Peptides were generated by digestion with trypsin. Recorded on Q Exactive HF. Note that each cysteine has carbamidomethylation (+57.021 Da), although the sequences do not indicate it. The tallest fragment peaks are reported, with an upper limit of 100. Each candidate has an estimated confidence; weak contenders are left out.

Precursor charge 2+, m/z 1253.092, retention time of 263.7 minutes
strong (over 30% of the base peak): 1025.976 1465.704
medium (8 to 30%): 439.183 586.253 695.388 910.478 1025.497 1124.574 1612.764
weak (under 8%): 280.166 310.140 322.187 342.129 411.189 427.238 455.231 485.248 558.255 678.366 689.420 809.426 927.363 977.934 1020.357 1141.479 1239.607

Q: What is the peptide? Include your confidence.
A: [Gln->pyro-Glu]-QPVFPPDEFPEDVDTNPIYFR
Assignment confidence: 0.99

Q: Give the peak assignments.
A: 322.187 y2 +FR, 485.248 y3 +Y, 695.388 y5 +PI, 809.426 y6 +N, 910.478 y7 +T, 1025.497 y8 +D, 1124.574 y9 +V, 1239.607 y10 +D, 1465.704 y12 +PE, 1612.764 y13 +F, 1025.976 y17^2, 455.231 b4, 678.366 y5-17, 280.166 a3, 310.140 PPD internal, 342.129 PDE internal, 439.183 PPDE internal, 586.253 PPDEF internal

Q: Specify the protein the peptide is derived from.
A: Rhoptry protein ROP2A (BN1205_030050, B9QMZ2, Toxoplasma gondii), residues 186 to 206.

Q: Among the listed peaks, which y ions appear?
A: y2, y3, y5, y6, y7, y8, y9, y10, y12, y13 and y17.